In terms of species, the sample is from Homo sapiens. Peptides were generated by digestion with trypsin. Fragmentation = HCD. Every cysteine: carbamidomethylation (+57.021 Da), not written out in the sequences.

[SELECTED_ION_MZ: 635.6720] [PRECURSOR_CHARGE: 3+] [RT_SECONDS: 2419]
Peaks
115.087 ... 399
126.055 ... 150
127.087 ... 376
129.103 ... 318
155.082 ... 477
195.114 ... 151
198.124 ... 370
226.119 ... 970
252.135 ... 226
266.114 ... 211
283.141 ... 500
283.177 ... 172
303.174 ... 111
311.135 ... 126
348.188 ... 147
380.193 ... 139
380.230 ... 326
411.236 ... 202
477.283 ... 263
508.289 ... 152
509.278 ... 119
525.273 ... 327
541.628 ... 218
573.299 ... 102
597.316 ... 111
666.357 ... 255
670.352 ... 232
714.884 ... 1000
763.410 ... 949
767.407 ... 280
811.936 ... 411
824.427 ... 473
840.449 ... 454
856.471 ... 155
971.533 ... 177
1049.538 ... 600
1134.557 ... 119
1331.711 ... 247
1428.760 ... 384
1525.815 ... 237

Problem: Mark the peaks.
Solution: 127.087 (internal GP-CO); 129.103 (y1-H2O); 155.082 (internal GP); 195.114 (internal PP); 198.124 (a2); 226.119 (b2); 252.135 (internal GPP); 266.114 (b3-NH3); 283.141 (b3); 283.177 (internal PGK); 348.188 (y4); 380.193 (b4); 380.230 (internal PPGK); 411.236 (internal GKPQ); 477.283 (internal PPPGK); 508.289 (internal PGKPQ); 525.273 (y11 2+); 541.628 (y17 3+); 573.299 (y6); 666.357 (y14 2+); 670.352 (y7); 714.884 (y15 2+); 763.410 (y16 2+); 767.407 (y8); 811.936 (y17 2+); 824.427 (y9); 840.449 (y18 2+); 856.471 (b9); 1049.538 (y11); 1331.711 (y14); 1428.760 (y15); 1525.815 (y16)

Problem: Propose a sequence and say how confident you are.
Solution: PQGPPPPGKPQGPPPQGGSK 99%